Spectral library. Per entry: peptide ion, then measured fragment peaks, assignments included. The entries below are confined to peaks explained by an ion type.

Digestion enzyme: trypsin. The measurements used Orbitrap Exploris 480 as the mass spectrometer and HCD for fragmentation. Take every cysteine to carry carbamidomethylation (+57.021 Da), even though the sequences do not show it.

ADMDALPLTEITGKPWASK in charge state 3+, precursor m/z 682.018
  MZ 104.0528 | intensity 60 | ion immonium M
  MZ 129.1021 | intensity 18 | ion y1-H2O+
  MZ 147.1127 | intensity 14 | ion y1+
  MZ 159.0761 | intensity 18 | ion a2+
  MZ 183.1487 | intensity 15 | ion internal-LP-CO
  MZ 187.0713 | intensity 33 | ion b2+
  MZ 211.1436 | intensity 13 | ion internal-LP
  MZ 219.0794 | intensity 28 | ion internal-DM-CO
  MZ 247.0739 | intensity 26 | ion internal-DM
  MZ 300.1552 | intensity 16 | ion internal-DAL
  MZ 318.1109 | intensity 32 | ion b3+
  MZ 433.1367 | intensity 20 | ion b4+
  MZ 441.2336 | intensity 11 | ion internal-PLTE
  MZ 504.1762 | intensity 12 | ion b5+
  MZ 554.3211 | intensity 10 | ion internal-PLTEI
  MZ 588.3079 | intensity 21 | ion y5+
  MZ 714.3974 | intensity 100 | ion y13++
  MZ 770.9374 | intensity 19 | ion y14++
  MZ 773.4296 | intensity 14 | ion y7+
  MZ 806.4600 | intensity 11 | ion y15++
  MZ 863.9706 | intensity 11 | ion y16++
  MZ 874.4794 | intensity 27 | ion y8+
  MZ 987.5605 | intensity 16 | ion y9+
  MZ 1217.6497 | intensity 18 | ion y11+
  MZ 1427.7860 | intensity 23 | ion y13+
Posterior probability: 99%

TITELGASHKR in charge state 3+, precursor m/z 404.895
  MZ 102.0551 | intensity 6 | ion immonium E
  MZ 110.0713 | intensity 14 | ion immonium H
  MZ 175.1190 | intensity 4 | ion y1+
  MZ 187.1439 | intensity 100 | ion a2+
  MZ 203.1022 | intensity 21 | ion internal-TE-CO
  MZ 215.1383 | intensity 16 | ion b2+
  MZ 231.0970 | intensity 30 | ion internal-TE
  MZ 303.2128 | intensity 4 | ion y2+
  MZ 328.1848 | intensity 6 | ion y6++
  MZ 384.7253 | intensity 11 | ion y7++
  MZ 499.7715 | intensity 21 | ion y9++
  MZ 527.3051 | intensity 9 | ion y4+
  MZ 655.3641 | intensity 29 | ion y6+
  MZ 768.4486 | intensity 27 | ion y7+
Posterior probability: 99%

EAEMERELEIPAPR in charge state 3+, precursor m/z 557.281
  MZ 102.0551 | intensity 24 | ion a1+
  MZ 104.0528 | intensity 7 | ion immonium M
  MZ 173.0922 | intensity 9 | ion a2+
  MZ 175.1192 | intensity 10 | ion y1+
  MZ 183.0762 | intensity 8 | ion b2-H2O+
  MZ 201.0870 | intensity 6 | ion b2+
  MZ 220.6343 | intensity 27 | ion y4++
  MZ 255.1452 | intensity 7 | ion y2-NH3+
  MZ 272.1717 | intensity 10 | ion y2+
  MZ 440.2614 | intensity 100 | ion y4+
  MZ 553.3455 | intensity 11 | ion y5+
  MZ 605.3328 | intensity 6 | ion y10++
  MZ 670.8513 | intensity 13 | ion y11++
  MZ 682.3894 | intensity 8 | ion y6+
  MZ 735.3763 | intensity 15 | ion y12++
  MZ 857.3465 | intensity 14 | ion b7-H2O+
  MZ 970.4312 | intensity 10 | ion b8-H2O+
  MZ 1099.4718 | intensity 36 | ion b9-H2O+
  MZ 1117.4838 | intensity 15 | ion b9+
Posterior probability: 99%